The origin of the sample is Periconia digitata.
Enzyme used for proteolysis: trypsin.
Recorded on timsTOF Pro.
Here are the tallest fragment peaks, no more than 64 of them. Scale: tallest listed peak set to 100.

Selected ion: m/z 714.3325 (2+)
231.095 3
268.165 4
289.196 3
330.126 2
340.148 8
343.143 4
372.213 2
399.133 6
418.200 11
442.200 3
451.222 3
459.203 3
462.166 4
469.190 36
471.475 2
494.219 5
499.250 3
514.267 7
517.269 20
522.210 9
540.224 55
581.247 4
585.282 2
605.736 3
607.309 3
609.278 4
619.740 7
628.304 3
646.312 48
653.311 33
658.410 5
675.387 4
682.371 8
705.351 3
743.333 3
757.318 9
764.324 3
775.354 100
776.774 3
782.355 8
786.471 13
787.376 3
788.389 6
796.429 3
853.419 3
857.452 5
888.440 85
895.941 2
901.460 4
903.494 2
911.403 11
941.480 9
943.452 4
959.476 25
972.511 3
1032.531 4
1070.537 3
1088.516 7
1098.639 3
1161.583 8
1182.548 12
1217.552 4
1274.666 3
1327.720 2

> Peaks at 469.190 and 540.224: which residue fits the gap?
Taking the difference yields 71.034, in agreement with alanine (A), residue mass 71.037.

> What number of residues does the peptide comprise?
Residues: 12.

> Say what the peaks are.
418.200 → y3 +ENR
517.269 → y4 +V
646.312 → y5 +E
775.354 → y6 +E
888.440 → y7 +L
959.476 → y8 +A
1088.516 → y9 +E
1217.552 → y10 +E
609.278 → y10++
340.148 → b3 +[Gln->pyro-Glu]-QVE
469.190 → b4 +E
540.224 → b5 +A
653.311 → b6 +L
782.355 → b7 +E
911.403 → b8 +E
628.304 → y5-H2O
522.210 → b5-H2O
330.126 → int(EEA)

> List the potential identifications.
1. [Gln->pyro-Glu]-QVEEALEEVENR: 99%
Likely co-fragmented peptide: GPLMDEGALVDALK (2+, m/z 714.87): b3 268.165, y6 658.410, y8 786.471, y11 1161.583, y12 1274.666